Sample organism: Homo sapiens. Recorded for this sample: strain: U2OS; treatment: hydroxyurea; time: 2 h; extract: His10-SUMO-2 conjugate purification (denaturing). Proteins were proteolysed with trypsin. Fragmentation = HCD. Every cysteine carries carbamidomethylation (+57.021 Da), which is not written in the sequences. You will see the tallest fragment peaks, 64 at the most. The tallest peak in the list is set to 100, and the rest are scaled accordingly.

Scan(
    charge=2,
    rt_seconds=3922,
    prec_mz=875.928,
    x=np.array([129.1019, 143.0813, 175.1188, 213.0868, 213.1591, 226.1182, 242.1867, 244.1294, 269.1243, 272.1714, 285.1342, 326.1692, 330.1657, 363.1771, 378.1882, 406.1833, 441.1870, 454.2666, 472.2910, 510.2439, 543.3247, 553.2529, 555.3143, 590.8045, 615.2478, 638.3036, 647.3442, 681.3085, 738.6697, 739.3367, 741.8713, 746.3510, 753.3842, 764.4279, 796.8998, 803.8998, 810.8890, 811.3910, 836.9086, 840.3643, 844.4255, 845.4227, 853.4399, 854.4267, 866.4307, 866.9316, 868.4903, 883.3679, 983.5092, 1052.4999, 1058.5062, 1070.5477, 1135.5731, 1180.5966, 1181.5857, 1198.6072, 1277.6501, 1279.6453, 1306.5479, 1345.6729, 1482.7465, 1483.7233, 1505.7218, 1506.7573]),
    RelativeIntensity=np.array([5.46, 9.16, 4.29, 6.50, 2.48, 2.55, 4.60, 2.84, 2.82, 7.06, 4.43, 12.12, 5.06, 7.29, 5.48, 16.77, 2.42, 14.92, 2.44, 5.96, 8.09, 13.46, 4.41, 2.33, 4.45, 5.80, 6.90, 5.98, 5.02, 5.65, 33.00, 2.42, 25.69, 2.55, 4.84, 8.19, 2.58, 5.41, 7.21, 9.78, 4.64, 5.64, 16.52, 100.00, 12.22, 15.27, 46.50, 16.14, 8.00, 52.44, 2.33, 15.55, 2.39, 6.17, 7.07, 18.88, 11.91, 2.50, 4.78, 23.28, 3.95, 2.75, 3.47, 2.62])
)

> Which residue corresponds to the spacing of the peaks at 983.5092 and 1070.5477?
Difference 87.0385, in line with serine (S) (residue mass 87.0320).

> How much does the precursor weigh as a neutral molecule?
1749.841 Da, found by subtracting 1.00728 from the m/z and multiplying the difference by 2.

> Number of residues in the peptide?
Length: 15 residues.

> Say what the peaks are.
175.1188 = y1 | 272.1714 = y2 | 472.2910 = y4 | 543.3247 = y5 | 868.4903 = y8 | 983.5092 = y9 | 1070.5477 = y10 | 1198.6072 = y11 | 1345.6729 = y12 | 1482.7465 = y13 | 741.8713 = y13^2 | 269.1243 = b2 | 406.1833 = b3 | 553.2529 = b4 | 681.3085 = b5 | 883.3679 = b7 | 1180.5966 = y11-H2O | 1181.5857 = y11-NH3 | 590.8045 = y11-H2O^2 | 796.8998 = y14-H2O^2 | 378.1882 = a3 | 866.9316 = parent-H2O^2 | 326.1692 = PEV internal

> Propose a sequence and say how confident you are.
(+43.01)-PQHFQSDPEVASLPR
Reliability: confident